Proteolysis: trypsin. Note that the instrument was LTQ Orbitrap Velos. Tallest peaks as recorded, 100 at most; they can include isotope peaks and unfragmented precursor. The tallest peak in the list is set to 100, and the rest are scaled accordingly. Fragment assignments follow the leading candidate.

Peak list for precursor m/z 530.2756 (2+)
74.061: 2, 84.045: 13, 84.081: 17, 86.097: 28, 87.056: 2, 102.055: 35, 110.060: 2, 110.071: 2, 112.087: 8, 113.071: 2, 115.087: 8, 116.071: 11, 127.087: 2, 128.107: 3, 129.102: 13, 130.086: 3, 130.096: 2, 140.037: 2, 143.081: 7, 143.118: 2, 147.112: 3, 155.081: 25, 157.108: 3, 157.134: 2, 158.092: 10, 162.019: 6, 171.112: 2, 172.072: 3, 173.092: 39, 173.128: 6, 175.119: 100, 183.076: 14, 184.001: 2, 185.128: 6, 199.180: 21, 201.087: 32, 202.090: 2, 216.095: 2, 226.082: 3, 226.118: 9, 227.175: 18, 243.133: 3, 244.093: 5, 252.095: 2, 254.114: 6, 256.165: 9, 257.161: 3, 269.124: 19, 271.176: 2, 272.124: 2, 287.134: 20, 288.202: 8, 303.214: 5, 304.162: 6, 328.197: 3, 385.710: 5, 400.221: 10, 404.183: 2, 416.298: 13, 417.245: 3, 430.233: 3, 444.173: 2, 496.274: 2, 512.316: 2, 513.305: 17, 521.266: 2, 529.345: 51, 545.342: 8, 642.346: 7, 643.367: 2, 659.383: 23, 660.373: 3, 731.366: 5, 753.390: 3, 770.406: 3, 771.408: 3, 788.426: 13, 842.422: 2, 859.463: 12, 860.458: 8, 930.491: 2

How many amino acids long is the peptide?
It contains 9 residues.

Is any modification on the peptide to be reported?
Nope.

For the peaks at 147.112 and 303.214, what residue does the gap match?
The difference is 156.102, which corresponds to arginine (R), residue mass 156.101.

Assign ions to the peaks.
147.112 is y(1) | 303.214 is y(2) | 416.298 is y(3) | 545.342 is y(4) | 659.383 is y(5) | 788.426 is y(6) | 859.463 is y(7) | 430.233 is y(7)²⁺ | 930.491 is y(8) | 201.087 is b(2) | 272.124 is b(3) | 129.102 is y(1)-H2O | 130.086 is y(1)-NH3 | 385.710 is y(6)-H2O²⁺ | 183.076 is b(2)-H2O | 254.114 is b(3)-H2O | 102.055 is a(1) | 173.092 is a(2) | 521.266 is p-H2O²⁺ | 444.173 is AENE internal | 84.045 is immonium E-H2O | 84.081 is immonium K-NH3 | 86.097 is immonium L/I | 87.056 is immonium N | 112.087 is immonium R-NH3 | 202.090 is b(2) M+1

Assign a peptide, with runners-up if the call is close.
  EAAENELRK (confidence 0.99)

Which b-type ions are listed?
b2 and b3.

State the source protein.
Isoform 3 of Dystonin (DST, Q03001-3), residues 1166 to 1174.